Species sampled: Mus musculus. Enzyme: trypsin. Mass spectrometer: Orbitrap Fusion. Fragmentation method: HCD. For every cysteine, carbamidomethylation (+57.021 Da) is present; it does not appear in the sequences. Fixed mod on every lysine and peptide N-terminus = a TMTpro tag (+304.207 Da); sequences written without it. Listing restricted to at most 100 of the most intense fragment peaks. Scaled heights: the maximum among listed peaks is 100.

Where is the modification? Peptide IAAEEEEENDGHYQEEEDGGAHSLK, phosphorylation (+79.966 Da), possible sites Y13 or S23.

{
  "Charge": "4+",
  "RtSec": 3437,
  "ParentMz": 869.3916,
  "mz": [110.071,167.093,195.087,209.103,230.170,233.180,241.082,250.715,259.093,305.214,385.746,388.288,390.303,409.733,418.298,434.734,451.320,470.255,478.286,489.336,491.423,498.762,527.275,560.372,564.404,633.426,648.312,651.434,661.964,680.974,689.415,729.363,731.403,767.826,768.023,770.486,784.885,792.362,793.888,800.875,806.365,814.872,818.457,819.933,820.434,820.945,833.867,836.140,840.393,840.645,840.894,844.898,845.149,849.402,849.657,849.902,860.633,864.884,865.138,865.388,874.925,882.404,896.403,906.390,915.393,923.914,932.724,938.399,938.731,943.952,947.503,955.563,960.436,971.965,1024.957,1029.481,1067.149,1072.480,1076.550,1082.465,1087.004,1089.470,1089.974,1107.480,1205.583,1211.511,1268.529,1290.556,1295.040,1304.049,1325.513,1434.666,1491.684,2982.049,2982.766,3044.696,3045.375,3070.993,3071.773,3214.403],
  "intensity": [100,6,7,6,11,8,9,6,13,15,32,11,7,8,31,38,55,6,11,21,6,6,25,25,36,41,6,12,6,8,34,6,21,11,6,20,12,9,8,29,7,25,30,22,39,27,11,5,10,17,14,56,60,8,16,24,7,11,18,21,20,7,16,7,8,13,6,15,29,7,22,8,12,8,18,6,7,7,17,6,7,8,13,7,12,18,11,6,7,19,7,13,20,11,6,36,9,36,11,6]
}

Putting the modification on S23 matches y4++ at 434.734, y7++ at 527.275 and y3+ at 731.403; putting it on Y13 does not. The modified site is S23, giving IAAEEEEENDGHYQEEEDGGAHS(+79.97)LK.

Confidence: very high
What each peak is: 451.320 y1+, 564.404 y2+, 731.403 y3+, 434.734 y4++, 470.255 y5++, 498.762 y6++, 527.275 y7++, 923.914 y13++, 661.964 y14+++, 680.974 y15+++, 418.298 b1+, 489.336 b2+, 560.372 b3+, 689.415 b4+, 818.457 b5+, 947.503 b6+, 1076.550 b7+, 1205.583 b8+, 1434.666 b10+, 1491.684 b11+, 814.872 b12++, 896.403 b13++, 960.436 b14++, 1024.957 b15++, 1089.470 b16++, 1211.511 b18++, 1268.529 b20++, 1304.049 b21++, 915.393 b22+++, 633.426 y3-H3PO4+, 770.486 y4-H3PO4+, 385.746 y4-H3PO4++, 955.563 y7-H3PO4+, 478.286 y7-H3PO4++, 729.363 y11-H3PO4++, 833.867 y12-NH3++, 874.925 y13-H3PO4++, 971.965 y15-H3PO4++, 1029.481 y16-H3PO4++, 806.365 b12-NH3++, 1295.040 b21-H2O++, 390.303 a1+, 844.898 parent-H3PO4++++, 864.884 parent-H2O++++, 865.138 parent-NH3++++, 167.093 int. GH-CO, 195.087 int. GH, 209.103 int. AH, 241.082 int. EE-H2O, 259.093 int. EE, 110.071 H immonium, 305.214 tag ion, 845.149 parent-H3PO4++++ 13C, 865.388 parent-NH3++++ 13C, 1089.974 b16++ 13C